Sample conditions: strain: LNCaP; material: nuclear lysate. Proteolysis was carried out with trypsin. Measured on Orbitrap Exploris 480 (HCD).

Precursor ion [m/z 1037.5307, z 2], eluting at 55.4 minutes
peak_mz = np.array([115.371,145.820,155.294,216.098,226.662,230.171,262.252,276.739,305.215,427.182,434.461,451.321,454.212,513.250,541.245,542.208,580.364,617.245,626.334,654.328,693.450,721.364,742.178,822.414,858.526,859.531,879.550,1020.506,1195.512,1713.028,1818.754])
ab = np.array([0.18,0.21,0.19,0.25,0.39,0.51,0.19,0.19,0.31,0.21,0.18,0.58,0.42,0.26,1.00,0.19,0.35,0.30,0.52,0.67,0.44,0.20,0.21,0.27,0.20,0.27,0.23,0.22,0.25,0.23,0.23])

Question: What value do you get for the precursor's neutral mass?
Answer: The m/z less the proton mass (1.00728), all multiplied by 2, is 2073.047 Da.

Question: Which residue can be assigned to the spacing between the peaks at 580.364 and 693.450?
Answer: Here the gap is 113.086, a match for leucine or isoleucine (L/I) with its residue mass of 113.084.

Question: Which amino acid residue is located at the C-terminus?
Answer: K = lysine.

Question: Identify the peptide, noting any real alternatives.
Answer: (+304.21)-C(+45.99)SLPAEEDSVLEK(+304.21)
Certainty: 0.99
Next best: none

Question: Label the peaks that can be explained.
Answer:
m/z 305.215: whole tag
m/z 427.182: PAEE internal
m/z 451.321: y1
m/z 454.212: b1
m/z 513.250: a2
m/z 541.245: b2
m/z 542.208: PAEED internal
m/z 580.364: y2
m/z 626.334: a3
m/z 654.328: b3
m/z 693.450: y3
m/z 822.414: b5
m/z 879.550: y5

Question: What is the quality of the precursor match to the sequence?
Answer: The expected m/z is 1037.5382, making the error -7.3 ppm.

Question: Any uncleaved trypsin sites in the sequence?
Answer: The peptide contains none.

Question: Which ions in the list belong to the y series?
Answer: y1, y2, y3 and y5.

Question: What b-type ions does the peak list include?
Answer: b1, b2, b3 and b5.